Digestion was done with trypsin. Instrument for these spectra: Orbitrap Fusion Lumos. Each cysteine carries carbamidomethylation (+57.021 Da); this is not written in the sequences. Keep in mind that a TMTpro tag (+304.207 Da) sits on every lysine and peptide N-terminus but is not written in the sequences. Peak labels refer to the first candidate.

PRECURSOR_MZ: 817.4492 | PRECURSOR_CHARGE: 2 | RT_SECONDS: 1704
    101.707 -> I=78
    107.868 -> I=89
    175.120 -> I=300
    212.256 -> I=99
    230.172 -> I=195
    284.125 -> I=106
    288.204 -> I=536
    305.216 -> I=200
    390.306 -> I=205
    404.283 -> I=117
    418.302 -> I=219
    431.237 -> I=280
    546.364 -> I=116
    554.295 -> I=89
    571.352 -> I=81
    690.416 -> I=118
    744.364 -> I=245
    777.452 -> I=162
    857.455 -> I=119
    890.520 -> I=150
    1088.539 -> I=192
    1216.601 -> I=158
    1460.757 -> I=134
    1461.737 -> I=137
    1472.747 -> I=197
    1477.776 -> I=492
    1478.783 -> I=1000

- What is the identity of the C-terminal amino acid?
  R = arginine.

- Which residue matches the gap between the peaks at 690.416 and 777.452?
  Taking the difference yields 87.036, in agreement with serine (S), residue mass 87.032.

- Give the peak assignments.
  y1 +R: 175.120
y4 +AAN: 431.237
y7 +PSE: 744.364
y8 +L: 857.455
y11 +GSS: 1088.539
y12 +Q: 1216.601
b1 +L: 418.302
b2 +Q: 546.364
b4 +GS: 690.416
b5 +S: 777.452
a1: 390.306
whole tag: 305.216

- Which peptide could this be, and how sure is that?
  1. LQGSSLPSEAANR (prob. 0.99)